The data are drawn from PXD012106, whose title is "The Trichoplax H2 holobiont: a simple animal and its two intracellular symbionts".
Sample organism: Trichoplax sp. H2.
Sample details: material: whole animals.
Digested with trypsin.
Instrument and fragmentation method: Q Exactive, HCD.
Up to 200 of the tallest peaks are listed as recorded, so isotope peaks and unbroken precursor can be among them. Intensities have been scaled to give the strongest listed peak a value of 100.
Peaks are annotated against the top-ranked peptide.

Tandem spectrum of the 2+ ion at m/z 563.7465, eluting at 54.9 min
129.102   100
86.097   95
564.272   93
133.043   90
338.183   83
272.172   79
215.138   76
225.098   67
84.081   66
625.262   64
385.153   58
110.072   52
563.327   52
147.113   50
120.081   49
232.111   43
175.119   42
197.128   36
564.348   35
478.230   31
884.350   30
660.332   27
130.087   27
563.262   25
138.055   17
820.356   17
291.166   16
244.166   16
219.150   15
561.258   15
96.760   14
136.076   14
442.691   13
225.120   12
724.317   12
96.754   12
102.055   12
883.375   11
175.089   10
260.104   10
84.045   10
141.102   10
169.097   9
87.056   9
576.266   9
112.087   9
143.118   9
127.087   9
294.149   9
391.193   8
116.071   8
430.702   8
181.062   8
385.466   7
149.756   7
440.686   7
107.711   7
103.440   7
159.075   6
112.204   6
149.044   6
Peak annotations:
mz,ion
84.045,E-18 immonium
86.097,L/I immonium
102.055,a1
112.087,R-17 immonium
133.043,C(cam) immonium
175.119,y1
215.138,a2
225.120,b2-18
385.153,b3-18
391.193,y3
442.691,y7^2
478.230,y4
625.262,y5
660.332,y6-64
724.317,y6
820.356,y7-64
884.350,y7
Potential peptides:
1. EIC(cam)VM(ox)SSER (prob. 0.99)
Mods: carbamidomethylation on C3 and oxidation on M5
Formula: C43H75N13O18S2
Monoisotopic mass: 1125.4794 Da
Explained intensity: 34%
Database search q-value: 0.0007
Source protein: Death domain-containing protein (TRIADDRAFT_24276, B3RVS2)
Position in protein: 134-142
Precursor neutral mass: 1125.478 Da
Order not shown by the fragments: E1-I2, S7-E8